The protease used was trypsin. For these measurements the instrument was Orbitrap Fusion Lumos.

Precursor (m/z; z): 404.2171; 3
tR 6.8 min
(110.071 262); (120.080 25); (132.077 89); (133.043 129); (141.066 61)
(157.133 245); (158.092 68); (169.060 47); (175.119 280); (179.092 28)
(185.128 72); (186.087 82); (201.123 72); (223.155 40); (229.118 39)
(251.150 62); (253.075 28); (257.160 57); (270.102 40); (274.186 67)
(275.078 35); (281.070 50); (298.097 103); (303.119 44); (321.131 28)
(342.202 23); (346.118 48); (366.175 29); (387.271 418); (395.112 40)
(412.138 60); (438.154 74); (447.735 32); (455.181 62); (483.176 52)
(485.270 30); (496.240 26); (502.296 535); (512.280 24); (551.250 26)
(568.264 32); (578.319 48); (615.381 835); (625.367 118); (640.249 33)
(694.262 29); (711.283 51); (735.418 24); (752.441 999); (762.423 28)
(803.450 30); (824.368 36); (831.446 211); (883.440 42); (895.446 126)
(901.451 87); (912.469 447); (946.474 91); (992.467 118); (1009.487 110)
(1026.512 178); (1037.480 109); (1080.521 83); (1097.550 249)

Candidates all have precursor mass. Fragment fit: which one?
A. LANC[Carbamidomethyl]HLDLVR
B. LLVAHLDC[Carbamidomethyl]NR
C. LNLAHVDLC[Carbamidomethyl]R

Chosen: A (LANC[Carbamidomethyl]HLDLVR). Matched b and y ions: 11 for A, 2 for B and 2 for C.

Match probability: 99%
Peak identities: 752.441 (y6) | 615.381 (y5) | 502.296 (y4) | 912.469 (y7) | 387.271 (y3) | 175.119 (y1) | 110.071 (imm H) | 1097.550 (y9) | 157.133 (a2) | 1026.512 (y8) | 133.043 (imm C(cam)) | 895.446 (y7-NH3) | 1009.487 (y8-NH3) | 298.097 (int. C[Carbamidomethyl]H) | 1080.521 (y9-NH3) | 186.087 (int. AN) | 185.128 (b2) | 201.123 (int. LD-CO) | 158.092 (y1-NH3) | 274.186 (y2) | 251.150 (int. HL) | 412.138 (int. NC[Carbamidomethyl]H) | 257.160 (y2-NH3) | 483.176 (int. ANC[Carbamidomethyl]H) | 346.118 (int. ANC[Carbamidomethyl]) | 270.102 (int. C[Carbamidomethyl]H-CO) | 223.155 (int. HL-CO) | 229.118 (int. LD) | 824.368 (b7) | 275.078 (int. NC[Carbamidomethyl]) | 447.735 (y7-H2O²⁺) | 485.270 (y4-NH3) | 366.175 (int. HLD) | 735.418 (y6-NH3) | 342.202 (int. LDL)